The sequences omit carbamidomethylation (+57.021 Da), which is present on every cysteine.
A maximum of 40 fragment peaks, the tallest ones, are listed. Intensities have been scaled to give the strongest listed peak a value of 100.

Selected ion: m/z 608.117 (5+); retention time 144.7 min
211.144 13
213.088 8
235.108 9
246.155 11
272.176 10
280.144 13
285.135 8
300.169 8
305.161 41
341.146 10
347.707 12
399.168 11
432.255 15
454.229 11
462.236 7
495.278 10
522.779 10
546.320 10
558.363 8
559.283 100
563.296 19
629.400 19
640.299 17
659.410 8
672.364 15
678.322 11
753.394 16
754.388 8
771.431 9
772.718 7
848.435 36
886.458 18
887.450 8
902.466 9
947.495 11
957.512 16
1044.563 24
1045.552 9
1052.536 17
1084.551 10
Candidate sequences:
1) PIFHNLPDWLAHLETAHPVGIDMGLSR (90%)
Mods: none | Explained intensity: 36% | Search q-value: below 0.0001 | Protein: Dihydrofolate synthase/folylpolyglutamate synthase (folC, Q1LKI6) | Precursor neutral mass: 3035.549 Da | Order not fixed by the main ion series: P1-I2, F3-H4, L6-L10, A11-H17, G20-I21, G24-R27
Explained peaks: 305.161 is b5^2 | 848.435 is y8 | 1044.563 is y10 | 563.296 is y5 | 432.255 is y4 | 211.144 is b2 | 947.495 is y9 | 678.322 is y6 | 399.168 is internal PDW | 522.779 is y10^2 | 495.278 is b4 | 1045.552 is b18^2 | 902.466 is y17^2
Probably mixed in: WLLPENIADVLPSEAR, 3+, precursor 608.33. Ions: 246.155 is y2 | 300.169 is b2 | 559.283 is y5 | 672.364 is y6 | 753.394 is b6 | 886.458 is y8 | 1052.536 is b9

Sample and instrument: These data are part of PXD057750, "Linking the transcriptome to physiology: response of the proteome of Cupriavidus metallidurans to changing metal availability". The sample material stems from Cupriavidus metallidurans CH34. Sample conditions: medium: Tris-buffered mineral salt medium with sodium gluconate. The sample was digested using trypsin. MS instrument: Orbitrap Exploris 480 | fragmentation: HCD.